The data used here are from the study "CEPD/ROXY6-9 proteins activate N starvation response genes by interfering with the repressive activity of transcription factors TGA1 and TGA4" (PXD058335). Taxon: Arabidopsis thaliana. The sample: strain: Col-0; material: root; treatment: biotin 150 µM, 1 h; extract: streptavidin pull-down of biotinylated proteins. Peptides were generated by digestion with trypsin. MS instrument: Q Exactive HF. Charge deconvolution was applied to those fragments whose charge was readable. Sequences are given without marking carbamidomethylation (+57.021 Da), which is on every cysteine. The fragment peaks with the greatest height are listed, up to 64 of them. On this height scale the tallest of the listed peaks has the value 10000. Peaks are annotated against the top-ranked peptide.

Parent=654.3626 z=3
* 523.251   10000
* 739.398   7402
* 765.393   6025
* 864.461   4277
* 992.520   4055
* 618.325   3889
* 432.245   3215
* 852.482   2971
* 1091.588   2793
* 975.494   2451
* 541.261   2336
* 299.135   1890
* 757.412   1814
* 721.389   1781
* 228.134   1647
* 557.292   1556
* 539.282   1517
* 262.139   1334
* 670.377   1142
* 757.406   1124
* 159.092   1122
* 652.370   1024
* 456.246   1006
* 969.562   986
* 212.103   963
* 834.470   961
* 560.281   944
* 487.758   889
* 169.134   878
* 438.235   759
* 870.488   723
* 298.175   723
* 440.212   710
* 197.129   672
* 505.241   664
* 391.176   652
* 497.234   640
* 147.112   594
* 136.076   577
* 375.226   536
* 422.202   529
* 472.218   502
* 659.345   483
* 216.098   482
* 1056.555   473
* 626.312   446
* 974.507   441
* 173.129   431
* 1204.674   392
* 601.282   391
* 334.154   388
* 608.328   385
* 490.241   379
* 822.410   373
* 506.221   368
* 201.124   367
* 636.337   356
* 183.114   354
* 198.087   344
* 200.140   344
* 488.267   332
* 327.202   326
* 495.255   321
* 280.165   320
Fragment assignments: {"y1": 147.112, "y2": 262.139, "y3": 375.226, "y4": 432.245, "y5": 618.325, "y6": 765.393, "y7": 864.461, "y8": 992.520, "y9": 1091.588, "y10": 1204.674, "b2": 197.129, "b3": 298.175, "b5": 456.246, "b6": 557.292, "b7": 670.377, "b8": 757.406, "b9": 870.488, "b10": 969.562, "y8-H2O": 974.507, "y8-NH3": 975.494, "y8-H2O++": 487.758, "b3-H2O": 280.165, "b5-H2O": 438.235, "b6-H2O": 539.282, "b7-H2O": 652.370, "b8-H2O": 739.398, "b9-H2O": 852.482, "a2": 169.134, "VT-CO internal": 173.129, "VT-H2O internal": 183.114, "VQ-CO internal": 200.140, "VT internal": 201.124, "VQ internal": 228.134, "VQV internal": 327.202, "FW internal": 334.154, "FWG internal": 391.176, "WGLD internal": 472.218, "VFWG internal": 490.241, "imm W": 159.092}
Proposed sequence: PVTSATLSIVQVFWGLDK
Assignment confidence: firm
Chemical formula: C92H145N21O26
Calculated mass: 1960.0670 Da
Precursor error: -0.5 ppm
Explained intensity: 68%
Bonds covered: 15 of 17
Observed mass: 1960.066 Da
Cleavage: one end was not made by the enzyme
Residues whose order the peaks leave open: P1-V2, S4-A5